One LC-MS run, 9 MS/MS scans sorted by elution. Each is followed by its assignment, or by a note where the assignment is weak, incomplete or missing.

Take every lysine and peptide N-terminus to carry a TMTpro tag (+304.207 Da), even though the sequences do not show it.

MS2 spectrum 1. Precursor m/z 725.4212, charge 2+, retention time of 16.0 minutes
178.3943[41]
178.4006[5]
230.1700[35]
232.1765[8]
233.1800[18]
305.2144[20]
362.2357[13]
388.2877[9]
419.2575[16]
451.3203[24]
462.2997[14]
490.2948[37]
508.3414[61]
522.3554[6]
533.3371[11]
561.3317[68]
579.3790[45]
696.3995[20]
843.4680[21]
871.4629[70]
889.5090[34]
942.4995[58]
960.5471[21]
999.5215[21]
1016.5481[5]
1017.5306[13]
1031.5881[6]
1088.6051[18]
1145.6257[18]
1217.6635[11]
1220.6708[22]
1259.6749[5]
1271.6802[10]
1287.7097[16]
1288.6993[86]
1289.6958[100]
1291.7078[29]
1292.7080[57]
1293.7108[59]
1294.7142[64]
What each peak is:
451.3203  y1
508.3414  y2
579.3790  y3
889.5090  y5
960.5471  y6
1031.5881  y7
1088.6051  y8
362.2357  b1
419.2575  b2
490.2948  b3
561.3317  b4
871.4629  b6
942.4995  b7
999.5215  b8
462.2997  a3
533.3371  a4
843.4680  a6
305.2144  cleaved tag
Best candidate: GGAAYFAGK (0.99)
PTMs: only the fixed ones
From protein: Fructose-bisphosphate aldolase (FBA1, P14540)
Residues: 65-73

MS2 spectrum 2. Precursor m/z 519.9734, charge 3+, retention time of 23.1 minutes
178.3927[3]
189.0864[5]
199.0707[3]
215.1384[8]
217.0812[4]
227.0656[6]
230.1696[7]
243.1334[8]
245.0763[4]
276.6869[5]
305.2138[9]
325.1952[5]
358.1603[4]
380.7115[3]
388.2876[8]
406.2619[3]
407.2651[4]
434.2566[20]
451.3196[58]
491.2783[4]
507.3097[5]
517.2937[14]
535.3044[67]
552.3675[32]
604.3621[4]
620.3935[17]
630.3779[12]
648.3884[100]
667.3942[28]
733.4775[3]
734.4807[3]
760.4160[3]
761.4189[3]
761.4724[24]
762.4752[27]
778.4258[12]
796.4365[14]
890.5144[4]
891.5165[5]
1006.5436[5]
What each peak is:
451.3196  y1
552.3675  y2
276.6869  y2(2+)
667.3942  y3
796.4365  y4
434.2566  b1
535.3044  b2
648.3884  b3
761.4724  b4
890.5144  b5
325.1952  y3-H2O(2+)
778.4258  y4-H2O
891.5165  y5-H2O
517.2937  b2-H2O
630.3779  b3-H2O
406.2619  a1
507.3097  a2
620.3935  a3
733.4775  a4
189.0864  int. DT-CO
199.0707  int. DT-H2O
215.1384  int. TL
217.0812  int. DT
227.0656  int. ED-H2O
243.1334  int. LE
245.0763  int. ED
358.1603  int. LED
305.2138  cleaved tag
734.4807  a4 iso1
762.4752  b4 iso1
Best candidate: ETLLEDTK at M+1 (0.99)
PTMs: only the fixed ones
From protein: Eisosome protein 1 (EIS1, Q05050)
Residues: 487-494

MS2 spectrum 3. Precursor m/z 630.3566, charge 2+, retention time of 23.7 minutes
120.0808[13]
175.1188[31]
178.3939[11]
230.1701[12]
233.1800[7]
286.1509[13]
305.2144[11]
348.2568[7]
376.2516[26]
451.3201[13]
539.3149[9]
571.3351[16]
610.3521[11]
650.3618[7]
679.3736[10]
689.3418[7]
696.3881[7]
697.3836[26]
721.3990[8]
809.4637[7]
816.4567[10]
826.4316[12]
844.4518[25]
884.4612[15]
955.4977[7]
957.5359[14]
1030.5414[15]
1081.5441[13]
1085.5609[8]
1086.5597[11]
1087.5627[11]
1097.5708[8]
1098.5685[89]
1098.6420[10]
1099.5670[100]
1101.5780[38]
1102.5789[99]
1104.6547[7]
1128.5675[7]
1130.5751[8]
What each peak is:
175.1188  y1
650.3618  y5
721.3990  y6
884.4612  y7
376.2516  b1
539.3149  b2
610.3521  b3
697.3836  b4
844.4518  b5
957.5359  b6
286.1509  y2-NH3
679.3736  b4-H2O
348.2568  a1
816.4567  a5
120.0808  imm(F)
305.2144  cleaved tag
Best candidate: AYASFLQR (0.99)
PTMs: only the fixed ones

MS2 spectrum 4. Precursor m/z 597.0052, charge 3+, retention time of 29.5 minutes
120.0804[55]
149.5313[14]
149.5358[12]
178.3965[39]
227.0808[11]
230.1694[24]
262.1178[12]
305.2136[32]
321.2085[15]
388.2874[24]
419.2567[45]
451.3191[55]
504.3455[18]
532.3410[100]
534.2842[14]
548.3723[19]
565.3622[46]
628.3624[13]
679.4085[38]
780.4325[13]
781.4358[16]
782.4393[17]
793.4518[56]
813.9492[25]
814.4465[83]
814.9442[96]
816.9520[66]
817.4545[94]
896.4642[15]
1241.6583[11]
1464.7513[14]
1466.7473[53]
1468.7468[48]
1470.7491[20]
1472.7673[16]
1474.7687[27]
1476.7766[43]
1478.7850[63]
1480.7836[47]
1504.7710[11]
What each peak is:
451.3191  y1
565.3622  y2
781.4358  y4
896.4642  y5
419.2567  b1
532.3410  b2
679.4085  b3
793.4518  b4
504.3455  a2
120.0804  imm(F)
305.2136  cleaved tag
782.4393  y4 iso1
Best candidate: NIFNVDSENK at M+1 (0.90)
PTMs: only the fixed ones
From protein: MICOS complex subunit MIC27 (MIC27, P50945)
Residues: 90-99

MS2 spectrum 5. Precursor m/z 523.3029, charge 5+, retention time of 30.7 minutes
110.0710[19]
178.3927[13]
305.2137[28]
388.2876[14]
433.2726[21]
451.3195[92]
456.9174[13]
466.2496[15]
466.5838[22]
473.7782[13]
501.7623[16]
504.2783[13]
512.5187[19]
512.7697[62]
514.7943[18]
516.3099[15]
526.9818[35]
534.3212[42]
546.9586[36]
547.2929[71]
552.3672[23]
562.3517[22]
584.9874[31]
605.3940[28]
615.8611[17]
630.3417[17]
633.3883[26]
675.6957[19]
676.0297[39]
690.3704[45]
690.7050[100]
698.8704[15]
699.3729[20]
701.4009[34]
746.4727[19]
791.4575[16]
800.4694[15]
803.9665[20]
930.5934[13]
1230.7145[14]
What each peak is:
451.3195  y1
552.3672  y2
746.4727  b4
800.4694  b11-NH3(2+)
305.2137  cleaved tag
Best candidate: RVVSLIM[Oxidation]RLLDVDDN[Deamidated]TK (0.25); else AKSESPFSAFATNITK at M+1 (0.20)

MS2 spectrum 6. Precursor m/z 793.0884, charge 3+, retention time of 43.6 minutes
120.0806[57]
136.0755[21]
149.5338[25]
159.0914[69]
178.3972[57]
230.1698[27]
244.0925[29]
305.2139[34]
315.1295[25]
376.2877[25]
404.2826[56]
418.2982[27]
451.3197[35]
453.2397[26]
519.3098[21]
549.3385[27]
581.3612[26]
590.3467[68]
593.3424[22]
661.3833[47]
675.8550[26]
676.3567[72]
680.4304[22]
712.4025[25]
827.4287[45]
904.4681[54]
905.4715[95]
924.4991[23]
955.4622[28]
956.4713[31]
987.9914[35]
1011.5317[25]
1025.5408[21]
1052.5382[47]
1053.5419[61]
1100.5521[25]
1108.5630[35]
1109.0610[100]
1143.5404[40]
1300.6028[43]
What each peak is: nothing assigned
Best candidate: no confident match

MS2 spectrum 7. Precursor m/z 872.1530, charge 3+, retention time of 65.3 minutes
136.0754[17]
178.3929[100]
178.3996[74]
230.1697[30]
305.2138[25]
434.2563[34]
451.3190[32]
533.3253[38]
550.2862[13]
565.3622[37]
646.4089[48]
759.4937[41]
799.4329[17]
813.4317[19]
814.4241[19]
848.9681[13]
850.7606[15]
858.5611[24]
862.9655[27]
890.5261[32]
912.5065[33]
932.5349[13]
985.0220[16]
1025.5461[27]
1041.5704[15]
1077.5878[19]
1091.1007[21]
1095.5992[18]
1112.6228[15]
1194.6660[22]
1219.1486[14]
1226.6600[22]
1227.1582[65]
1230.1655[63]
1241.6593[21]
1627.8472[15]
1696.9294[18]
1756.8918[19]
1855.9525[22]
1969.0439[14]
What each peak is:
451.3190  y1
565.3622  y2
890.5261  y5
1241.6593  y8
1627.8472  y12
814.4241  y12(2+)
1756.8918  y13
1855.9525  y14
1969.0439  y15
985.0220  y15(2+)
1041.5704  y16(2+)
1091.1007  y17(2+)
434.2563  b1
533.3253  b2
646.4089  b3
759.4937  b4
858.5611  b5
305.2138  cleaved tag
Best candidate: EVIIVESGELETVPLDNK with a sodium ion in place of a proton (+21.982 Da) (unlocalised) (0.90)
From protein: Peptidyl-prolyl cis-trans isomerase D (CPR5, P35176)
Residues: 187-204

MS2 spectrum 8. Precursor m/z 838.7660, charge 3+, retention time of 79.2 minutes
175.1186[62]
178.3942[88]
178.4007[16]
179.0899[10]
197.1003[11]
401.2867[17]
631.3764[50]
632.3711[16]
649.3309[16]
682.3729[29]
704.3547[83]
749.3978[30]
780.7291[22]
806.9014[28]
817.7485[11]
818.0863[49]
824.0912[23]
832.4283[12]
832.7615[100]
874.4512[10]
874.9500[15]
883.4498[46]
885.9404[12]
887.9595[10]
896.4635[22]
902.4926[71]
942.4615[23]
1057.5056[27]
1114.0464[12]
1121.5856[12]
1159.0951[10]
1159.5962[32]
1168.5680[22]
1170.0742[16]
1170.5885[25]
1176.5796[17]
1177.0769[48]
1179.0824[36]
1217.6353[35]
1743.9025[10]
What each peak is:
175.1186  y1
401.2867  y3
631.3764  y5
902.4926  y8
1217.6353  y11
883.4498  y16(2+)
749.3978  b4
874.4512  y16-H2O(2+)
832.7615  precursor-H2O(3+)
874.9500  y16-H2O(2+) iso1
Best candidate: SLEDLANLDSLDGVDTELIR plus a sodium ion in place of a proton (+21.982 Da), site not determined (0.40)

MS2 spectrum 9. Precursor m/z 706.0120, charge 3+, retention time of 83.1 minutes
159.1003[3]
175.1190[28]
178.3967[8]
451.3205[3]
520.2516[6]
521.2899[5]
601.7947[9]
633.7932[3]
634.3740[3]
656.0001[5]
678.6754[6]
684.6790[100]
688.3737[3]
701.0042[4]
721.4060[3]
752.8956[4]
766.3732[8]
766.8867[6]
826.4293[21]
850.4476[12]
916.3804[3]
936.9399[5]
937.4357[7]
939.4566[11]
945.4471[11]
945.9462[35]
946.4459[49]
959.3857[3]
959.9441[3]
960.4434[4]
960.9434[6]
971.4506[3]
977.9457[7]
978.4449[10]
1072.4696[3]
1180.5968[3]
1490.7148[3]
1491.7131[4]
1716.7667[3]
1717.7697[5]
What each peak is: nothing assigned
Best candidate: unassigned

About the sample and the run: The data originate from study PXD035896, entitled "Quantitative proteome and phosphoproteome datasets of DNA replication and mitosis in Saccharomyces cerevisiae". Biological source: Saccharomyces cerevisiae. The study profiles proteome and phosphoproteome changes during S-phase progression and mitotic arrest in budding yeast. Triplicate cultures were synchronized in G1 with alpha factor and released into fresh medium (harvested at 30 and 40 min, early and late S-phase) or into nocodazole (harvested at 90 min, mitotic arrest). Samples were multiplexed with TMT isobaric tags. Sample details: strain: W303; material: cells; genotype: wild type; medium: YEPD (yeast extract, peptone, glucose); method: TMT isobaric labelling. Protein digestion was performed with trypsin. Ion dissociation was performed by HCD.